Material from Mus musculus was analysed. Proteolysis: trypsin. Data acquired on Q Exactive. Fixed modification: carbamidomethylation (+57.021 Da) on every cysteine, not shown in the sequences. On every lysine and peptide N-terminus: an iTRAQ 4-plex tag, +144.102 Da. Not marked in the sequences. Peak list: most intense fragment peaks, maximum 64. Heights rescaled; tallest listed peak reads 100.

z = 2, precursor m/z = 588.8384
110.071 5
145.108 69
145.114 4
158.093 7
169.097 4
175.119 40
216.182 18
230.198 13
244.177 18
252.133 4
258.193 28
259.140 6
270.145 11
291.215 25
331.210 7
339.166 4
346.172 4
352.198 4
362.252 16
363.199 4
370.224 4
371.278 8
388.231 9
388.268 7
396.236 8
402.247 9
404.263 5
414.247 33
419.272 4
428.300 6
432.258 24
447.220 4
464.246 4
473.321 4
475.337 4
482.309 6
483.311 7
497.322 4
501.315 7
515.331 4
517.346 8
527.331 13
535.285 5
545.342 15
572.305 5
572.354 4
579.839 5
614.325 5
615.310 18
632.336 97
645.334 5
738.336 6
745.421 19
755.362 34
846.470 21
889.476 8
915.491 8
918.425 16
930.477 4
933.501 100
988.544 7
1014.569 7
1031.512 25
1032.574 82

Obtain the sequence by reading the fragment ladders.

Neutral precursor mass: 1175.662 Da, from m/z 588.8384 at charge 2+.

In the y series, reading runs from the C-terminus and begins at water plus a proton (19.018):
y1 175.119: +156.101 = R
y3 363.199: +188.080 = a gap that could be G + M, or S + T
y4 464.246: +101.047 = T
y5 535.285: +71.039 = A
y6 632.336: +97.051 = P
y7 745.421: +113.085 = L/I
y8 846.470: +101.049 = T
y9 933.501: +87.031 = S
Step from the final y ion to the whole peptide (MH+): 243.17 = V with the terminal +144.10

For the b series, read from the N-terminus and start from a proton (1.007):
b1 244.177: +243.170 = V with the terminal +144.10
b2 331.210: +87.033 = S
b3 432.258: +101.048 = T
b4 545.342: +113.084 = L/I

The steps fix VSTLPAT[188.080]R, where a mass stands for residues that they leave open. L = Leu or Ile.

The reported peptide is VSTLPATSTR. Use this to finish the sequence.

188.080 = ST (calculated 188.080)
Its calculated mass is 1175.663 Da, and the precursor gives 1175.662.

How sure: 99%
Ion assignments: 145.108 [tag ion], 158.093 [y1-17], 169.097 [internal-PA], 175.119 [y1], 216.182 [a1], 244.177 [b1], 252.133 [internal-PAT-18], 259.140 [y2-17], 270.145 [internal-PAT], 331.210 [b2], 346.172 [y3-17], 363.199 [y3], 404.263 [a3], 414.247 [b3-18], 432.258 [b3], 447.220 [y4-17], 464.246 [y4], 517.346 [a4], 527.331 [b4-18], 535.285 [y5], 545.342 [b4], 579.839 [parent-18^2], 614.325 [y6-18], 615.310 [y6-17], 632.336 [y6], 745.421 [y7], 846.470 [y8], 915.491 [y9-18], 933.501 [y9]